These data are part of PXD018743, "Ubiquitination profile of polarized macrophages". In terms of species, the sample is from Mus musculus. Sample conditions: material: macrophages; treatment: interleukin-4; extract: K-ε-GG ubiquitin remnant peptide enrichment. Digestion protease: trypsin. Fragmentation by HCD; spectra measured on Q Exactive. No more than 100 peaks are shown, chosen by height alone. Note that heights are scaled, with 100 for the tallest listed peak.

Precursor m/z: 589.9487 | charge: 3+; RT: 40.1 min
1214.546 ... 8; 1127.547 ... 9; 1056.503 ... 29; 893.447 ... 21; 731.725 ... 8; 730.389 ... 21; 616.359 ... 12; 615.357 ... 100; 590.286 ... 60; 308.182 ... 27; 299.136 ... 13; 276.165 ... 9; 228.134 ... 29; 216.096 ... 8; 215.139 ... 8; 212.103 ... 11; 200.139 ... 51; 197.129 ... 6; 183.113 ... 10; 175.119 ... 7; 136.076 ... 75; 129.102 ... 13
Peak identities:
175.119	y1+ +R
276.165	y2+ +T
615.357	y4+ +PK[+114.0429]
308.182	y4++
730.389	y5+ +D
893.447	y6+ +Y
1056.503	y7+ +Y
1127.547	y8+ +A
228.134	b2+ +NL
200.139	a2+
212.103	int PN
299.136	int PNS
136.076	imm Y
616.359	y4+ isotope
Candidate sequences:
1. NLDPNSAYYDPK[+114.0429]TR, 99%
Formula: C76H114N22O27; Precursor error: +1.1 ppm; Bonds covered: 8 of 13; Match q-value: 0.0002; Source protein: Pre-mRNA-splicing factor SLU7 (Slu7, Q8BHJ9); Organism: Mus musculus; Observed mass: 1766.824 Da; Order not shown by the fragments: N1-L2, D3-S6, P11-K12